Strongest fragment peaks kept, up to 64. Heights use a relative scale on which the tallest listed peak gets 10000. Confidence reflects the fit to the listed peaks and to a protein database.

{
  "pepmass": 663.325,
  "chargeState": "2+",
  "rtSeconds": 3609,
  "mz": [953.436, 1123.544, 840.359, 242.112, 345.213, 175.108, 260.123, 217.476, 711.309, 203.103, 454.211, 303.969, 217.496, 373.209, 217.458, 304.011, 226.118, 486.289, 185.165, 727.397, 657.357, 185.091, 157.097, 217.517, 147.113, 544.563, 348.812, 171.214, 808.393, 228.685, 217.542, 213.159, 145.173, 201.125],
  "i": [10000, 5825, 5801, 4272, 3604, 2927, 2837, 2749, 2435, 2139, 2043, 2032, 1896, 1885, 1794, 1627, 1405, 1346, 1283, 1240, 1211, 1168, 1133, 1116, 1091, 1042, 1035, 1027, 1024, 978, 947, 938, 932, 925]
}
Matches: {"TTGIIEEQFGCK": "99%"}
Modifications: none | Molecular formula: C57H92N14O20S | Theoretical neutral mass: 1324.6333 Da | Explained intensity: 64% | Bonds covered: 7 of 11 | Organism: Danio rerio | Order taken from the database: E7-Q8, F9-C11
Fragment assignments: 147.113 is y1+, 454.211 is y4+, 711.309 is y6+, 840.359 is y7+, 953.436 is y8+, 1123.544 is y10+, 203.103 is b2+, 260.123 is b3+, 373.209 is b4+, 486.289 is b5+, 185.091 is b2-H2O+, 242.112 is b3-H2O+, 175.108 is a2+, 345.213 is a4+

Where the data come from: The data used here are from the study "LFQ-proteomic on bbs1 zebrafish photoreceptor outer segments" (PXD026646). Taxon: Danio rerio. Enzyme used for proteolysis: trypsin. Tandem mass spectra were obtained on Q Exactive HF by means of HCD fragmentation.